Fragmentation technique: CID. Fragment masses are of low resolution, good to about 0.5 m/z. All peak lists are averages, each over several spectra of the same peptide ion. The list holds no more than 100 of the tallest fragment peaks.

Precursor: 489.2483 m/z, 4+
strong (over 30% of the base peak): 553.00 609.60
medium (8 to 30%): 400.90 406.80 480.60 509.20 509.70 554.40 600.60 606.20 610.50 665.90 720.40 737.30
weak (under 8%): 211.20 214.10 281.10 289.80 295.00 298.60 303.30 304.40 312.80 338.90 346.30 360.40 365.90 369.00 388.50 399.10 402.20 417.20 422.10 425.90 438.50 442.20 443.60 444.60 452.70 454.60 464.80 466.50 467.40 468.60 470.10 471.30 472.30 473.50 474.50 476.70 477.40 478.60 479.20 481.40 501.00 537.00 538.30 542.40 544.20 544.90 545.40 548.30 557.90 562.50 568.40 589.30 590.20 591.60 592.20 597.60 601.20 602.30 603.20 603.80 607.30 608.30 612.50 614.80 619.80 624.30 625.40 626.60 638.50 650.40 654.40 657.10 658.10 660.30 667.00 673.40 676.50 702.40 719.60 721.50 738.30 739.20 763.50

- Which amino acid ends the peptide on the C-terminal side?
  Arginine (R).

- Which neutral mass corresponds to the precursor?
  (m/z − 1.00728) × 4 = 1952.964 Da.

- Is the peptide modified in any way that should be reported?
  Yes. On the peptide: oxidation on M2.

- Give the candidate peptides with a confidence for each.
  FM(+15.99)ANGSILSNQVNHHLR
Match confidence: 0.99

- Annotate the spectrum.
  y4 562.50
y8^2 509.70
y9^2 +S 553.00
y10^2 +L 609.60
y10^3 406.80
y11^2 +I 665.90
y15^3 554.40
b6 624.30
b7 +I 737.30
y10-H2O^2 600.60
b6-H2O 606.20
b7-NH3 720.40
b6+i 625.40
b7-NH3+i 721.50
b7+i 738.30

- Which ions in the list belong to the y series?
  y4, y8, y9, y10, y11 and y15.